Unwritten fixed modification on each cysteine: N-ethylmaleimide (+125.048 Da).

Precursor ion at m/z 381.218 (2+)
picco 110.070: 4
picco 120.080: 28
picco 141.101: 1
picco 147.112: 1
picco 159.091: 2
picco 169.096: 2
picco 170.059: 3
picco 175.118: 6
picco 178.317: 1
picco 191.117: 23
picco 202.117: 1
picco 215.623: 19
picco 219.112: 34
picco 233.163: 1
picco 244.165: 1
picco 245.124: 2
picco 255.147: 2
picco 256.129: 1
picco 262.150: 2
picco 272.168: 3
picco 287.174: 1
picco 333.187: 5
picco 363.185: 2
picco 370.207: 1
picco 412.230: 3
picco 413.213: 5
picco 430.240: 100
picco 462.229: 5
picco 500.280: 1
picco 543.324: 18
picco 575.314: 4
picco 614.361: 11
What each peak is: 175.12 = y1 +R, 262.15 = y2 +S, 333.19 = y3 +A, 430.24 = y4 +P, 215.62 = y4++, 543.32 = y5 +I, 272.17 = y5++, 614.36 = y6 +A, 219.11 = b2 +FA, 500.28 = b5 +IPA, 245.12 = y2-NH3, 412.23 = y4-H2O, 413.21 = y4-NH3, 191.12 = a2, 141.10 = internal PA-CO, 169.10 = internal PA, 256.13 = internal PAS, 120.08 = immonium F
Candidates:
1) FAIPASR (0.99)
Molecular formula: C35H56N10O9; Calculated mass: 760.4232 Da; Explained intensity: 90%; Cleavages seen: 6 of 6; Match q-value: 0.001; Stretches of unproven order: none

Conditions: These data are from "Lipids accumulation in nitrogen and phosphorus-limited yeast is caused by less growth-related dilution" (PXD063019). Species listed for the study: Yarrowia lipolytica and Rhodotorula toruloides. The proteins had been digested by trypsin. Fragmentation by HCD.